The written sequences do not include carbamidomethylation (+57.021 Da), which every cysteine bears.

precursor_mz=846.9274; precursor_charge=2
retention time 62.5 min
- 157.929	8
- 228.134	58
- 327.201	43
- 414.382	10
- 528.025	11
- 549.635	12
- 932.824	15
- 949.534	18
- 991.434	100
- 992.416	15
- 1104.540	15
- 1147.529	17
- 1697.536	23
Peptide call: INVVYIPCGDAALCK
Confidence in the match: low, 60%
Fragment annotation: 228.13 [b2]; 327.20 [b3]; 991.43 [y9]

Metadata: Sampled organism(s): Paramecium tetraurelia. Proximity-labelled proteins separated in gel; plugs destained, reduced (DTT), alkylated (IAA), trypsin digested, ZipTip desalted; nano-LC C18 98-min gradient on Q Exactive Plus, positive mode, Top20 HCD DDA. Protease used: trypsin.